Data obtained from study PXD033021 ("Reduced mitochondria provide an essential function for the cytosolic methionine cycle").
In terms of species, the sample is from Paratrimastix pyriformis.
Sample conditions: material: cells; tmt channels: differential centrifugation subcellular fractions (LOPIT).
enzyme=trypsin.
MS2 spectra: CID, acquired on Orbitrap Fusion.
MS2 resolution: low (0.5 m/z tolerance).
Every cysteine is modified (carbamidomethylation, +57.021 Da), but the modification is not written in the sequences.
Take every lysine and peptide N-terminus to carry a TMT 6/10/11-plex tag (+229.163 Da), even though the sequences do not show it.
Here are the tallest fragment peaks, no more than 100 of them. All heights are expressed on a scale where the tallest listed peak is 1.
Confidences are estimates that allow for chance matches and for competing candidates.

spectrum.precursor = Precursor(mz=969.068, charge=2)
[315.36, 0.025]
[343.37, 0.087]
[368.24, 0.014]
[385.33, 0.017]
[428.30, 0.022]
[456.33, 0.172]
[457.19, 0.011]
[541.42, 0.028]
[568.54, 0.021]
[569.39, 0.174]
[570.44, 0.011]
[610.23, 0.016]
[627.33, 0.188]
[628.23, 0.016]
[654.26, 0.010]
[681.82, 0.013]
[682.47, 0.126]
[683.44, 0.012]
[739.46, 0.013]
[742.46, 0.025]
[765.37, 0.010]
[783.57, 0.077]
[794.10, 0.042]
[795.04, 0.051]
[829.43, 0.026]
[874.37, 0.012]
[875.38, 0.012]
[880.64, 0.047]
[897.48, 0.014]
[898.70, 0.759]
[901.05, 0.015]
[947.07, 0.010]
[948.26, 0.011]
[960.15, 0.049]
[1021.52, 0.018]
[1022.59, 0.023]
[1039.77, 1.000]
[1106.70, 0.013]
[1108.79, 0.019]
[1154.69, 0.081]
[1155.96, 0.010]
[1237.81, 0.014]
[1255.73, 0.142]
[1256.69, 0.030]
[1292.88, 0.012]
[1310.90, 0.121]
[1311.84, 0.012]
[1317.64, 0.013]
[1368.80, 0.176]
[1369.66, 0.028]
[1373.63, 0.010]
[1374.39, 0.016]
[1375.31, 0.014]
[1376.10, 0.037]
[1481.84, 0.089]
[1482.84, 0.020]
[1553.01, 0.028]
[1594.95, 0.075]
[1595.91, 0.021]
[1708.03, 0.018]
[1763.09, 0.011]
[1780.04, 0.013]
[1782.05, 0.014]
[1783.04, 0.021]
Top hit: LLILTDPLSDNQPIR - 99%
Modifications: only the fixed ones | Matched intensity: 87% | Bonds covered: 10 of 14 | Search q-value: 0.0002 | Observed mass: 1936.121 Da | Residues whose order the peaks leave open: P7-L8, N11-Q12, P13-R15
Annotation:
ion	m/z
a(1)	315.36
b(1)	343.37
a(2)	428.30
b(2)	456.33
b(2) isotope	457.19
a(3)	541.42
b(3)	569.39
b(3) isotope	570.44
y(5)	627.33
y(5) isotope	628.23
b(4)	682.47
b(4) isotope	683.44
y(6)	742.46
b(5)	783.57
y(7)	829.43
b(6)-H2O	880.64
b(6)	898.70
parent-H2O 2+	960.15
y(9)-NH3	1022.59
y(9)	1039.77
y(10)	1154.69
y(11)	1255.73
y(11) isotope	1256.69
b(10)	1310.90
b(10) isotope	1311.84
y(12)	1368.80
y(12) isotope	1369.66
y(13)	1481.84
y(13) isotope	1482.84
b(12)	1553.01
y(14)	1594.95
y(14) isotope	1595.91